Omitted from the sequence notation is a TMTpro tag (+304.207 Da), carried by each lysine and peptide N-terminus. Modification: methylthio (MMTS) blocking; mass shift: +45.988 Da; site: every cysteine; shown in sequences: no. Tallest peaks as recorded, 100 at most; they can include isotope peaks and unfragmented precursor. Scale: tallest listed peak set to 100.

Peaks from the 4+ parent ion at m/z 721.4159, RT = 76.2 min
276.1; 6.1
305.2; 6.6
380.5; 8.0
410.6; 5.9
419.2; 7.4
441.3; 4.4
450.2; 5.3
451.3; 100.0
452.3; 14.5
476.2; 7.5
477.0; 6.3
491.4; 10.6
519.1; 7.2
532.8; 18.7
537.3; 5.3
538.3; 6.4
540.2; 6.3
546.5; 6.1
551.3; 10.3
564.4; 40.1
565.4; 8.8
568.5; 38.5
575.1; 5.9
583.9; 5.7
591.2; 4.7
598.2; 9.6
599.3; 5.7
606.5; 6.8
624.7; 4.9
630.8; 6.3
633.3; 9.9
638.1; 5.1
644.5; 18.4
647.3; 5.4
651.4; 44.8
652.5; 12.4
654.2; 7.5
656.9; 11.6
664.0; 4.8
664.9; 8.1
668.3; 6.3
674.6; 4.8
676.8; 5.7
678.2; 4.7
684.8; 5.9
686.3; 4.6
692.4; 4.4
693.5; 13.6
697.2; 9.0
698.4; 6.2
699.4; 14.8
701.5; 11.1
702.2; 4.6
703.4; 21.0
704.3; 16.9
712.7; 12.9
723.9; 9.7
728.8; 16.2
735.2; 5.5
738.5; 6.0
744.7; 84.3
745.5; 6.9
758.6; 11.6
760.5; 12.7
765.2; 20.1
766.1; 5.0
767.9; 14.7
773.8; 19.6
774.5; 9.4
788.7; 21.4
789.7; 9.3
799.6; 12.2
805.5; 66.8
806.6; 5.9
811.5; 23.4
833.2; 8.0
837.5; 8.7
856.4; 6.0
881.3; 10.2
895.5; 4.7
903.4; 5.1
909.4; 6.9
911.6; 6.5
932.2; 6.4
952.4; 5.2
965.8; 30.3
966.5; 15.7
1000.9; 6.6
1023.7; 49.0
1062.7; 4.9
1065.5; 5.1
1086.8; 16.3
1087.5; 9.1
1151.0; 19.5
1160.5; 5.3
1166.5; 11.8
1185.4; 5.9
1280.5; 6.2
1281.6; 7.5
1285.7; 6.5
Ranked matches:
1. VDIKAPDVEGQGLDWSLK: 99%
Theoretical neutral mass: 2881.6371 Da
Precursor error: -0.9 ppm
Share of listed intensity explained: 34%
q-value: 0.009
Protein's organism: Homo sapiens
Residues the ladder does not order: V1-K4, P6-V8, G10-Q11
Annotated peaks:
451.3,y1
564.4,y2
651.4,y3
837.5,y4
952.4,y5
1065.5,y6
532.8,b4++
568.5,b5++
723.9,b8++
788.7,b9++
881.3,b11++
965.8,b13++
1023.7,b14++
633.3,y3-H2O
491.4,a2
452.3,y1 isotope
565.4,y2 isotope
652.5,y3 isotope

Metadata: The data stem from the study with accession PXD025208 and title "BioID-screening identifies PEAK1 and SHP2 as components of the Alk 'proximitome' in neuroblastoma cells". The sample under study is from Homo sapiens. Recorded for this sample: strain: neuroblastoma cell line expressing inducible ALK-BirA*; material: cells; extract: streptavidin pull-down of biotinylated proteins. The digesting enzyme was trypsin. Mass spectrometer: Orbitrap Fusion Lumos. Fragmentation method: CID. The fragment scans are low resolution (about ±0.5 m/z).